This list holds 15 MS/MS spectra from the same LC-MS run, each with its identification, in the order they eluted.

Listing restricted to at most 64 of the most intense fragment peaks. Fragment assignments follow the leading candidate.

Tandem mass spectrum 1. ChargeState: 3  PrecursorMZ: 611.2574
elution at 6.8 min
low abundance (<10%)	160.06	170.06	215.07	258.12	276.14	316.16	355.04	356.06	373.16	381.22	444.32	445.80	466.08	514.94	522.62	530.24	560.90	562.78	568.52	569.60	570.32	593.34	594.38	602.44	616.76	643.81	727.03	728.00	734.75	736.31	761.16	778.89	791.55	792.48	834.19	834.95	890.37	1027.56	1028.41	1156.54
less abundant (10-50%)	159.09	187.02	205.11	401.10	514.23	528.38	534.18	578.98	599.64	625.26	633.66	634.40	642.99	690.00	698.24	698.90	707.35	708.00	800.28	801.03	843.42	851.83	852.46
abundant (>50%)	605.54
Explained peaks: 159.09 Imm-W | 205.11 a2 | 215.07 b2-H2O | 258.12 y2-H2O | 276.14 y2 | 381.22 y6²⁺ | 401.10 b3-H2O | 445.80 y7²⁺ | 514.23 y8²⁺ | 530.24 b4-H2O | 534.18 y12³⁺ | 578.98 y9²⁺ | 605.54 precursor-H2O³⁺ | 642.99 y10²⁺ | 707.35 y11²⁺ | 778.89 b12²⁺ | 800.28 y12²⁺ | 851.83 y13²⁺ | 890.37 y7 | 1027.56 y8 | 1028.41 y8 iso1 | 1156.54 y9
Peptide: ECWEQEHEEREAEK (prob. 0.90)
Protein match: Troponin I, slow skeletal muscle (TNNI1, P19237)

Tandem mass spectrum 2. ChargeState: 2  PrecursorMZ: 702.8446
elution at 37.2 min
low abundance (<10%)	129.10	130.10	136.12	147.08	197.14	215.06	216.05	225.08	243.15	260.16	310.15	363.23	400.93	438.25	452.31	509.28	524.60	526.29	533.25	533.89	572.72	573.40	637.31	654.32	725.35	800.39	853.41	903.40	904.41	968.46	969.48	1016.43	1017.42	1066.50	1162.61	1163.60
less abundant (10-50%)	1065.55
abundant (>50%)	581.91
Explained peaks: 129.10 y1-H2O | 136.12 Imm-Y | 147.08 y1 | 215.06 a2 | 260.16 y2 | 363.23 y3 | 526.29 y4 | 533.25 y9²⁺ | 581.91 y10²⁺ | 637.31 y5-NH3 | 654.32 y5 | 853.41 y7 | 968.46 y8 | 969.48 y8 iso1 | 1065.55 y9 | 1066.50 y9 iso1 | 1162.61 y10 | 1163.60 y10 iso1
Peptide: ELPPDQAQYCIK (prob. 0.90)
Protein match: Alpha-actinin-2 (ACTN2, P35609)

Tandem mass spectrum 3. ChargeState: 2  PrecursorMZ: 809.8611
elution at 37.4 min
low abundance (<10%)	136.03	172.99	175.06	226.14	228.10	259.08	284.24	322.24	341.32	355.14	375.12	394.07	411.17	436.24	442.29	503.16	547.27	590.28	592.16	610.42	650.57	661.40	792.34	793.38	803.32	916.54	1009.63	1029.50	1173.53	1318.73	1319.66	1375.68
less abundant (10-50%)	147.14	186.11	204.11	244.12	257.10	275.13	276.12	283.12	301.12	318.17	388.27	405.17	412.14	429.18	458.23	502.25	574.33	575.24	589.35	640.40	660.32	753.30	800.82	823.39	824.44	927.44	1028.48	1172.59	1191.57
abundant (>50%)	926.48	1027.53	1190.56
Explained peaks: 136.03 Imm-Y | 147.14 y1 | 172.99 b2 | 186.11 y2-H2O | 204.11 y2 | 226.14 b3-H2O | 244.12 b3 | 257.10 y3-H2O | 275.13 y3 | 283.12 b4-H2O | 301.12 b4 | 388.27 y4 | 411.17 b5-H2O | 412.14 b5-NH3 | 429.18 b5 | 502.25 y5 | 574.33 b6-H2O | 589.35 y6 | 590.28 y6 iso1 | 592.16 b6 | 660.32 y7 | 661.40 y7 iso1 | 800.82 precursor-H2O²⁺ | 823.39 y8 | 824.44 y8 iso1 | 926.48 y9 | 927.44 y9 iso1 | 1027.53 y10 | 1028.48 y10 iso1 | 1172.59 y11-H2O | 1190.56 y11 | 1191.57 y11 iso1 | 1318.73 y12 | 1319.66 y12 iso1 | 1375.68 y13
Peptide: GDAGQYTCYASNIAGK (prob. 0.90)
Protein match: Titin (TTN, Q8WZ42)

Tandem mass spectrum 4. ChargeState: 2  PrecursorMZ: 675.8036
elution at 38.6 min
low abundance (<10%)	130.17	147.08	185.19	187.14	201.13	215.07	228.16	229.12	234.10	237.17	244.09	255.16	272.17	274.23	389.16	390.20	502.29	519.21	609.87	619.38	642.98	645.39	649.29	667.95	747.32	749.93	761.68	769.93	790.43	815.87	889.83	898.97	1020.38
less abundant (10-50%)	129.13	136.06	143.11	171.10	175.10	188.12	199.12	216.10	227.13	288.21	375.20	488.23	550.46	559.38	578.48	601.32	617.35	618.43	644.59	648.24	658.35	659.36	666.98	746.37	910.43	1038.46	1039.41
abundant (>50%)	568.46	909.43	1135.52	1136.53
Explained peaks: 136.06 Imm-Y | 175.10 y1 | 188.12 a2 | 199.12 b2-NH3 | 216.10 b2 | 255.16 y2-NH3 | 272.17 y2 | 375.20 y3 | 488.23 y4 | 559.38 y9-H2O²⁺ | 568.46 y9²⁺ | 617.35 y5 | 618.43 y5 iso1 | 666.98 precursor-H2O²⁺ | 746.37 y6 | 747.32 y6 iso1 | 909.43 y7 | 910.43 y7 iso1 | 1020.38 y8-H2O | 1038.46 y8 | 1039.41 y8 iso1 | 1135.52 y9 | 1136.53 y9 iso1
Peptide: NTPEYEELCPR (prob. 0.90)
Protein match: Fibrillin-1 (FBN1, P35555)

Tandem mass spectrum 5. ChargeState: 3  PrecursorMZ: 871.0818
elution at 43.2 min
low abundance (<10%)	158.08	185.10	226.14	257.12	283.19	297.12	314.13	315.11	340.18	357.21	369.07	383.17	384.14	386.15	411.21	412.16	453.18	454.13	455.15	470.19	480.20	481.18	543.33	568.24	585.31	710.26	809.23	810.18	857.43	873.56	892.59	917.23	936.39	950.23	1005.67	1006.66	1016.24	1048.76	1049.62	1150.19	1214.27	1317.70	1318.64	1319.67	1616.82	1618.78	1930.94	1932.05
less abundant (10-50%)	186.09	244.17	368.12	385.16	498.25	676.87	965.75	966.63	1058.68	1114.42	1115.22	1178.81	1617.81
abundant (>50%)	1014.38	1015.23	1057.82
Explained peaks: 186.09 b2 | 226.14 y2-H2O | 244.17 y2 | 257.12 b3 | 314.13 b4 | 357.21 a5 | 368.12 b5-NH3 | 385.16 b5 | 386.15 b5 iso1 | 480.20 b6-H2O | 481.18 b6-NH3 | 498.25 b6 | 543.33 y5 | 568.24 b7-NH3 | 585.31 b7 | 809.23 y15²⁺ | 873.56 y16²⁺ | 965.75 y18²⁺ | 1005.67 y19-NH3²⁺ | 1014.38 y19²⁺ | 1057.82 y20²⁺ | 1114.42 y21²⁺ | 1317.70 y12 | 1616.82 y15
Peptide: NAAGAISPPSEPSDAITCRDDVEAPK (prob. 0.90)
Protein match: Titin (TTN, Q8WZ42)

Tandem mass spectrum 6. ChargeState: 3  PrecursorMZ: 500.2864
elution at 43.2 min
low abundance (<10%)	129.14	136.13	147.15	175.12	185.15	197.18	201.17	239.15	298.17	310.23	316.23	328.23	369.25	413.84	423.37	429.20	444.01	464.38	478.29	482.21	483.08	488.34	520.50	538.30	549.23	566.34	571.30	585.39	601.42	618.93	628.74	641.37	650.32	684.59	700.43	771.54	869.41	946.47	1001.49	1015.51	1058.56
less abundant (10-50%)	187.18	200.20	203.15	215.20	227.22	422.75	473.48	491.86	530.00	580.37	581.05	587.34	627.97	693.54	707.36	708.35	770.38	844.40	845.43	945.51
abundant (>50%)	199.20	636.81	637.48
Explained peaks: 175.12 y1 | 199.20 a2 | 227.22 b2 | 422.75 y8²⁺ | 473.48 y9²⁺ | 478.29 y4 | 530.00 y10²⁺ | 549.23 y5 | 580.37 y11²⁺ | 627.97 y12-H2O²⁺ | 636.81 y12²⁺ | 650.32 y6 | 693.54 y13²⁺ | 707.36 y7 | 708.35 y7 iso1 | 844.40 y8 | 845.43 y8 iso1 | 945.51 y9 | 946.47 y9 iso1 | 1058.56 y10
Peptide: LILTLTHGTAVCTR (prob. 0.90)
Protein match: Fatty acid-binding protein, heart (FABP3, P05413)

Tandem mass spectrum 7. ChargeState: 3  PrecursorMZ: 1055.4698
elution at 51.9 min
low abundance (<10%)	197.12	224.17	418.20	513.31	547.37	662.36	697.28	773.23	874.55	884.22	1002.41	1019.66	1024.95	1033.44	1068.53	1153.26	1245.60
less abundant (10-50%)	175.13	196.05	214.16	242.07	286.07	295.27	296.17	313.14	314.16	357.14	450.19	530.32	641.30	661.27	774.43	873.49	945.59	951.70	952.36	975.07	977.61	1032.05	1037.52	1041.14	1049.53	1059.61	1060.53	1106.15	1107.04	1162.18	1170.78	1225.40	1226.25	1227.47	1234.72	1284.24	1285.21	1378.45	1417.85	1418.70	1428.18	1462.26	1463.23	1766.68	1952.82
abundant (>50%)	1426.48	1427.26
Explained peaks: 175.13 y1 | 418.20 y3 | 450.19 b5 | 530.32 y9²⁺ or y4-NH3 | 547.37 y4 | 661.27 y5 | 662.36 y5 iso1 | 774.43 y6 | 873.49 y7 | 884.22 y16²⁺ | 952.36 b9 | 977.61 y18²⁺ | 1002.41 y8 | 1049.53 precursor-H2O³⁺ | 1059.61 y9 | 1162.18 y21-H2O²⁺ | 1245.60 y11 | 1426.48 y26-H2O²⁺ or y26-NH3²⁺
Peptide: [-17.0265]-QLAPGM[+15.9949]VQQMQSVCSDCNGEGEVINEKDR (prob. 0.85); else none of these (prob. 0.15)
Protein match: DnaJ homolog subfamily A member 2 (DNAJA2, O60884)

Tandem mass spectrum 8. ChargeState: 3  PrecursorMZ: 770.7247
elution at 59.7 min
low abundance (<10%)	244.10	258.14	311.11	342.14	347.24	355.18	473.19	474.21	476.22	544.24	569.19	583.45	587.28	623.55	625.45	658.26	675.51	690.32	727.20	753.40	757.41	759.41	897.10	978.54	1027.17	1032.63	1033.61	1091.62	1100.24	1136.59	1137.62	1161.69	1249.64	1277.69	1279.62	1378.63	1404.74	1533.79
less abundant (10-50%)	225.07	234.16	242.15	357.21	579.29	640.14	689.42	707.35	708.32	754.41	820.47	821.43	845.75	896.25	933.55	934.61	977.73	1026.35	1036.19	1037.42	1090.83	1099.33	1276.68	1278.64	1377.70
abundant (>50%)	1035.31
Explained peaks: 225.07 b2-NH3 | 234.16 y2 | 242.15 b2 | 347.24 y3 | 357.21 b3 | 476.22 y4 | 579.29 y5 | 640.14 b11²⁺ | 689.42 b12²⁺ or y6-H2O | 707.35 y6 | 708.32 y6 iso1 | 759.41 b7-H2O | 820.47 y7 | 821.43 y7 iso1 | 845.75 y15²⁺ | 896.25 y16²⁺ | 933.55 y8 | 934.61 y8 iso1 | 977.73 y17²⁺ | 1032.63 y9 | 1033.61 y9 iso1 | 1035.31 y18²⁺ | 1099.33 y19²⁺ | 1161.69 y10 | 1276.68 y11 | 1277.69 y11 iso1 | 1278.64 b11 | 1279.62 b11 iso1 | 1377.70 b12 | 1378.63 b12 iso1 | 1404.74 y12 | 1533.79 y13
Peptide: LQDYTGVEKDEVILQCEISK (prob. 0.90)
Protein match: Titin (TTN, Q8WZ42)

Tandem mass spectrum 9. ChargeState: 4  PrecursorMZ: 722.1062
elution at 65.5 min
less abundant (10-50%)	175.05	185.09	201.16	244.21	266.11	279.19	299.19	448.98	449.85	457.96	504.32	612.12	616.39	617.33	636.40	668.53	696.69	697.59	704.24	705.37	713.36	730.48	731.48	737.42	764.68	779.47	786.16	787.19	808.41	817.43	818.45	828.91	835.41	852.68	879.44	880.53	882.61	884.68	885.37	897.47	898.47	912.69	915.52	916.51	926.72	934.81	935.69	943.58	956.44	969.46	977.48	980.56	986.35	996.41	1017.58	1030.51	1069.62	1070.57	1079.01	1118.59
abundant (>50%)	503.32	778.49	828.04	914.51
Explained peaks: 175.05 y1 | 266.11 b3 | 457.96 y9²⁺ | 503.32 y5 | 504.32 y5 iso1 | 616.39 y6 | 668.53 b11²⁺ | 713.36 y7-NH3 | 730.48 y7 | 731.48 y7 iso1 | 778.49 b13²⁺ | 817.43 y8 | 818.45 y8 iso1 | 828.04 b14²⁺ | 884.68 b15²⁺ | 897.47 y9-NH3 | 898.47 y9-NH3 iso1 | 914.51 y9 | 915.52 y9 iso1 | 977.48 b17-H2O²⁺ | 1017.58 y10 | 1069.62 b19-H2O²⁺ | 1118.59 y11
Peptide: AGHPFM[+15.9949]WNQHLGYVLTCPSNLGTGLR (prob. 0.90)
Protein match: Creatine kinase M-type (CKM, P06732)

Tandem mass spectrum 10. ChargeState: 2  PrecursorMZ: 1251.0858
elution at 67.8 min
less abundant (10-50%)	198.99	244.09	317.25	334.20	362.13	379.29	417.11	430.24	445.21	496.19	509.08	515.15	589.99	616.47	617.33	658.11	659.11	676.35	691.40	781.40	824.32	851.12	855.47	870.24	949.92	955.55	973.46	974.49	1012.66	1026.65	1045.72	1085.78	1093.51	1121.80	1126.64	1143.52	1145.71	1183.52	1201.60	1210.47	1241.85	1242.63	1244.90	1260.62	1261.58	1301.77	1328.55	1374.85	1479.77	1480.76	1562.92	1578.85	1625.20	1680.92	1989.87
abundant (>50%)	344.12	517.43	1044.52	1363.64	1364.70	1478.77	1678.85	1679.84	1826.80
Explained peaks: 317.25 y3 | 430.24 y4 | 496.19 b5-NH3 | 517.43 y5 | 616.47 y6 | 676.35 b6 | 955.55 y10-H2O | 973.46 y10 | 974.49 y10 iso1 | 1026.65 y11-H2O | 1044.52 y11 | 1045.72 y11 iso1 | 1260.62 y13 | 1328.55 b12 | 1363.64 y14 | 1364.70 y14 iso1 | 1478.77 y15 | 1479.77 y15 iso1 | 1678.85 y17 | 1679.84 y17 iso1
Peptide: ANEPTYFTVDCSEAGQGDVSIGIK (prob. 0.90)
Protein match: Filamin-C (FLNC, Q14315)

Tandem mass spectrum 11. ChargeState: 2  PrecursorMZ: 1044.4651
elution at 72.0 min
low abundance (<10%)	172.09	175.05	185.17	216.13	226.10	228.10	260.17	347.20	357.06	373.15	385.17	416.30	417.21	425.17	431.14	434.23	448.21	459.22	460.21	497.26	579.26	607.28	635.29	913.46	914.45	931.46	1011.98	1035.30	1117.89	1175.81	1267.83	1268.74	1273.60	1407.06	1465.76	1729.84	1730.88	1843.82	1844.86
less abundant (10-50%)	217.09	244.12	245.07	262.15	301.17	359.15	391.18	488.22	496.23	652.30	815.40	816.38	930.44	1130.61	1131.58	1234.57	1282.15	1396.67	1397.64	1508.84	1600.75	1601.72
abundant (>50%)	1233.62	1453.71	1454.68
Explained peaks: 175.05 y1 | 217.09 a2 | 228.10 b2-NH3 | 244.12 y2-H2O | 262.15 y2 | 359.15 b3 | 425.17 y3 | 460.21 a4 | 488.22 b4 | 496.23 y4 | 497.26 y4 iso1 | 607.28 a5 | 652.30 y6 | 815.40 y7 | 816.38 y7 iso1 | 930.44 y8 | 931.46 y8 iso1 | 1130.61 y10 | 1131.58 y10 iso1 | 1233.62 y11 | 1234.57 y11 iso1 | 1273.60 b11 | 1396.67 y12 | 1397.64 y12 iso1 | 1453.71 y13 | 1454.68 y13 iso1 | 1600.75 y14 | 1601.72 y14 iso1 | 1729.84 y15 | 1730.88 y15 iso1 | 1843.82 y16 | 1844.86 y16 iso1
Peptide: MINEFGYCSLDYGVAYSR (prob. 0.90)
Protein match: Titin (TTN, Q8WZ42)

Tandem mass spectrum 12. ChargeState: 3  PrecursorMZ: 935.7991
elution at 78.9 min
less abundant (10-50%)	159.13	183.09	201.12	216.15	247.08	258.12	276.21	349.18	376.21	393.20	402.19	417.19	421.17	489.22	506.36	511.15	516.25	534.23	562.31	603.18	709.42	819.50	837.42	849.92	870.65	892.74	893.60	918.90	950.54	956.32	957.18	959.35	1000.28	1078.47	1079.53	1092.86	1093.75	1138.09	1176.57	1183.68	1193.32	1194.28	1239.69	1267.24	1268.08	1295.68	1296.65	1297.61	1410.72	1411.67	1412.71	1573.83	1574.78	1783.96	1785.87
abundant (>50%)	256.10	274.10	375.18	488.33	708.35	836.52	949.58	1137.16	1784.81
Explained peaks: 159.13 Imm-W | 256.10 b3-H2O | 274.10 b3 | 276.21 y2 | 375.18 y3 | 393.20 a4 | 421.17 b4 | 488.33 y4 | 506.36 a5 | 516.25 b5-H2O | 534.23 b5 | 708.35 y6 | 709.42 y6 iso1 | 836.52 y7 | 837.42 y7 iso1 | 892.74 y16²⁺ | 949.58 y8 | 950.54 y8 iso1 | 956.32 y17²⁺ | 1000.28 y18²⁺ | 1078.47 y9 or b20²⁺ | 1092.86 y19²⁺ | 1193.32 y21²⁺ | 1295.68 y12 | 1296.65 y12 iso1 | 1410.72 y13 | 1411.67 y13 iso1 | 1573.83 y14 | 1783.96 y16
Peptide: SSVFLSWSKPIYDGGCEIQGYIVEK (prob. 0.90)
Protein match: Titin (TTN, Q8WZ42)

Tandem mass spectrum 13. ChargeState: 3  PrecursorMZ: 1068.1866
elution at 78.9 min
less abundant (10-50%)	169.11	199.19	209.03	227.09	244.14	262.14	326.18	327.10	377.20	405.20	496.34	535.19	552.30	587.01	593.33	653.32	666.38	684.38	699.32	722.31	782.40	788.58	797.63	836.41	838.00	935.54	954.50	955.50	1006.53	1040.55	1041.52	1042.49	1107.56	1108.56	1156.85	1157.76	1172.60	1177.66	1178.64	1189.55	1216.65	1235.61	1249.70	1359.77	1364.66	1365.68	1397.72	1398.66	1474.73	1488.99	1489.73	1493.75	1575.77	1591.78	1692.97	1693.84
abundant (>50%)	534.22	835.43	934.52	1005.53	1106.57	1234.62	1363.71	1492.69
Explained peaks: 199.19 a2 | 209.03 b2-H2O | 227.09 b2 | 244.14 y2-H2O | 262.14 y2 | 405.20 b4-H2O | 534.22 b5-H2O | 535.19 b5-H2O iso1 | 552.30 b5 | 593.33 y5 | 699.32 b6 | 722.31 y6 | 782.40 b7-H2O | 797.63 b14-H2O²⁺ | 835.43 y7 | 836.41 y7 iso1 | 838.00 y16-H2O²⁺ | 934.52 y8 | 935.54 y8 iso1 | 1005.53 y9 | 1006.53 y9 iso1 | 1106.57 y10 | 1107.56 y10 iso1 | 1177.66 y11 | 1178.64 y11 iso1 | 1216.65 y12-H2O | 1234.62 y12 | 1235.61 y12 iso1 | 1249.70 b11-H2O | 1363.71 y13 | 1364.66 y13 iso1 | 1474.73 y14-H2O | 1488.99 y27²⁺ | 1492.69 y14 | 1493.75 y14 iso1 | 1591.78 y15 | 1692.97 y16 or b15-H2O
Peptide: EPPVEFTKPLEDQTVEEGATAVLECEVSR (prob. 0.90)
Protein match: Titin (TTN, Q8WZ42)

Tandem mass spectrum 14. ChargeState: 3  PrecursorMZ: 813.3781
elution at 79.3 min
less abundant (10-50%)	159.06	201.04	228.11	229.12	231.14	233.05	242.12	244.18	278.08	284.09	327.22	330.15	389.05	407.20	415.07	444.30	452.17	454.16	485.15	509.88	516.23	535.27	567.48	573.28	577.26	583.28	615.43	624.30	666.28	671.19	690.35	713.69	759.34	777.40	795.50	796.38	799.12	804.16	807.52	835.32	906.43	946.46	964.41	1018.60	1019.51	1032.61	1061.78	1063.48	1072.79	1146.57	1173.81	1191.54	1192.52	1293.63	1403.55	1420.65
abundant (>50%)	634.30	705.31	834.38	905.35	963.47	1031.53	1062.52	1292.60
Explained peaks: 278.08 y2 | 407.20 y3 | 444.30 b4-H2O or b8-H2O²⁺ | 509.88 b9²⁺ | 535.27 y4 | 577.26 b5 | 615.43 b11-H2O²⁺ | 624.30 b11²⁺ | 634.30 y5 | 690.35 b6 | 705.31 y6 | 759.34 b7-H2O | 777.40 b7 | 807.52 precursor-H2O³⁺ | 834.38 y7 | 835.32 y7 iso1 | 905.35 b8 | 906.43 b8 iso1 | 946.46 y8-NH3 | 963.47 y8 | 964.41 y8 iso1 | 1018.60 b9 | 1019.51 b9 iso1 | 1062.52 y9 | 1063.48 y9 iso1 | 1146.57 b10 | 1191.54 y10 | 1192.52 y10 iso1 | 1292.60 y11 | 1293.63 y11 iso1 | 1420.65 y12
Peptide: KM[+15.9949]DADLSQLQTEVEEAVQECR (prob. 0.90)
Protein match: Myosin-7 (MYH7, P12883)

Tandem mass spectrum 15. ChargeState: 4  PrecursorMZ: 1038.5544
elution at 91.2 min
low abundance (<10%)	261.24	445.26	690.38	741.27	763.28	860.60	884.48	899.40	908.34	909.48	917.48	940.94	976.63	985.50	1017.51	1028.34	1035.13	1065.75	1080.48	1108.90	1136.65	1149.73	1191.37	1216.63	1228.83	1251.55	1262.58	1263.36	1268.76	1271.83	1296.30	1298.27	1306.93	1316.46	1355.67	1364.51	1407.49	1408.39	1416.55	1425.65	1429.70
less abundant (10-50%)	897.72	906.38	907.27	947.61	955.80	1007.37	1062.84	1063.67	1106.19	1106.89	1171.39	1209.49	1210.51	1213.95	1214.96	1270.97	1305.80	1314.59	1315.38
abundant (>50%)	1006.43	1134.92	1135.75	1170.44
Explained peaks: 741.27 b7-H2O | 899.40 b9-H2O | 906.38 y17²⁺ | 917.48 b9 | 955.80 y18²⁺ | 1006.43 y19²⁺ | 1062.84 y20²⁺ | 1080.48 b10 | 1106.19 y21²⁺ | 1134.92 y22²⁺ | 1170.44 y23²⁺ | 1209.49 b11 | 1210.51 b24-H2O²⁺ | 1213.95 y24²⁺ | 1270.97 y25²⁺ | 1314.59 y26²⁺ | 1407.49 b13-H2O | 1408.39 b13-H2O iso1 | 1425.65 b13
Peptide: EASKEDVGTYELCVSNSAGSITVPITIIVLDRPGPPGPIR (prob. 0.90)
Protein match: Titin (TTN, Q8WZ42)

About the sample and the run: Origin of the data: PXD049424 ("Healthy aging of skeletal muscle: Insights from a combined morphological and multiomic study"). Species: Homo sapiens. Sample conditions: material: skeletal muscle biopsy; clinical group: healthy (no neuromuscular disorder); extract: whole tissue protein lysate, tryptic digest. Digestion was done with trypsin. How were the spectra acquired? On Orbitrap Fusion Lumos, using HCD. MS2 resolution: low (0.5 m/z tolerance).